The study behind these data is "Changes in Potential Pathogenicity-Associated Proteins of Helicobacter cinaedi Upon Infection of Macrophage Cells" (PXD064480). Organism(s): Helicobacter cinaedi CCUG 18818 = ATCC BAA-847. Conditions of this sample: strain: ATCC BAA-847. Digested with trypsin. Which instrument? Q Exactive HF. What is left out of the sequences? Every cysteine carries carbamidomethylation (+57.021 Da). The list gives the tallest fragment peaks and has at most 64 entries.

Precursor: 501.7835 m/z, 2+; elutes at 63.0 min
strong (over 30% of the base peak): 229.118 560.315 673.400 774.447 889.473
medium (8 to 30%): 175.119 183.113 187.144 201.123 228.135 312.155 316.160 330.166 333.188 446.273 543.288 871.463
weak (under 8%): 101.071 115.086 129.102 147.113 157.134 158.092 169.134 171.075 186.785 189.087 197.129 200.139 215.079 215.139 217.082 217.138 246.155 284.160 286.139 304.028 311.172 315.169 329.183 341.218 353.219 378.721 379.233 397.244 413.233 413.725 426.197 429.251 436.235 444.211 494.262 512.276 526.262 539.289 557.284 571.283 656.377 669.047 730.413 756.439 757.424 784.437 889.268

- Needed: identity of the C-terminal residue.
  The residue is arginine (R).

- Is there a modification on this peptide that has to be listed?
  Modifications to report: none.

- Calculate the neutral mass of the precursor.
  1001.552 Da, i.e. (m/z − 1.00728) × 2.

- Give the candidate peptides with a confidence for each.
  IDTLNLSAR
Certainty: 99%
Other possibilities: none close

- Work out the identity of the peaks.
  y1-NH3 158.09
y1 175.12
int. TL-CO 187.14
int. DT-CO 189.09
int. TL-H2O 197.13
int. LN-CO 200.14
a2 201.12
int. TL 215.14
int. DT 217.08
int. LN 228.14
b2 229.12
y2 246.16
int. TLN-H2O 311.17
b3-H2O 312.16
int. NLS 315.17
y3-NH3 316.16
int. TLN 329.18
b3 330.17
y3 333.19
int. LNL 341.22
y7-H2O++ 378.72
y8-H2O++ 436.24
int. DTLN 444.21
y4 446.27
y5-NH3 543.29
y5 560.32
y6-NH3 656.38
y6 673.40
y7-H2O 756.44
y7 774.45
y8-H2O 871.46
y8 889.47

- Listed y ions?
  y1, y2, y3, y4, y5, y6, y7 and y8.

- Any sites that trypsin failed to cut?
  No site was missed.

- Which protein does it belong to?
  DNA-directed RNA polymerase subunit alpha (rpoA, A0AAI8QGM9), residues 255 to 263.